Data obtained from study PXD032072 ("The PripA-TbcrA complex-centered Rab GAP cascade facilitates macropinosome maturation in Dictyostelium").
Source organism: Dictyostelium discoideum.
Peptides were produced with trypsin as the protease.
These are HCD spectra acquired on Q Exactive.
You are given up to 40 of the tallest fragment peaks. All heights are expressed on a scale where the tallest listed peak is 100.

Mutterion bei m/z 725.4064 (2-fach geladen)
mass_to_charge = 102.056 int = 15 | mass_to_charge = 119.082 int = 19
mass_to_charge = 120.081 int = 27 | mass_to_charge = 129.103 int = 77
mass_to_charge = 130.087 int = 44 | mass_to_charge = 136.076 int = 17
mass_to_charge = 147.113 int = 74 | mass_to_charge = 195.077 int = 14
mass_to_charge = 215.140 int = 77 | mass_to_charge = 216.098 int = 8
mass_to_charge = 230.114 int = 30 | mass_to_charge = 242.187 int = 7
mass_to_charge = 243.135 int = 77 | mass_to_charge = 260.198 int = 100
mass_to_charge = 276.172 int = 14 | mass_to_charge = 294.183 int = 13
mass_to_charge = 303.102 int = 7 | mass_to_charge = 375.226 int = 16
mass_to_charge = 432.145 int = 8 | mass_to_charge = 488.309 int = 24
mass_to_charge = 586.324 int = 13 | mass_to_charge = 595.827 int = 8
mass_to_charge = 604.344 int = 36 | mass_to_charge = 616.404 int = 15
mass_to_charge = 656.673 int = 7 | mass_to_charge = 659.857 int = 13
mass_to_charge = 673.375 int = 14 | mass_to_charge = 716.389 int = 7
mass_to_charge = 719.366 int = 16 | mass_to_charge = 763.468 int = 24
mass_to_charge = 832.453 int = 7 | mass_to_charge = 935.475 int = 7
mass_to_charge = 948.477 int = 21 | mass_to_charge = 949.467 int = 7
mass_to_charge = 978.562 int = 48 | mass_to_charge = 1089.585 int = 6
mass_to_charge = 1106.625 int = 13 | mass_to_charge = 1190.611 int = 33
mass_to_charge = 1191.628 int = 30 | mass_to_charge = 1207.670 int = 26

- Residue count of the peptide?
  12 residues in total.

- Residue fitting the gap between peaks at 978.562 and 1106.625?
  A residue mass of 128.059, that of glutamine (Q), matches the observed gap of 128.063.

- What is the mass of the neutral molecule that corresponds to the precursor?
  It is 1448.798 Da, since (m/z − 1.00728) × 2 gives that value.

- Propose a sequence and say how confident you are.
  1. LETQSQFKLDIK - 99%

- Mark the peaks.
  260.198  y2
243.135  b2
215.140  a2
129.103  y1-H2O
147.113  y1
978.562  y8
130.087  y1-NH3
604.344  y10++
1190.611  b10
230.114  int TQ
120.081  F immonium
1207.670  y10
763.468  y6
488.309  y4
375.226  y3
616.404  y5
102.056  E immonium
276.172  int FK
1106.625  y9
659.857  y11-H2O++
216.098  int QS
595.827  y10-NH3++
242.187  y2-H2O

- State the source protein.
  PH domain-containing protein DDB_G0275795 (DDB_G0275795, Q1ZXL0), residues 698 to 709.

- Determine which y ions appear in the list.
  y1, y2, y3, y4, y5, y6, y8, y9 and y10.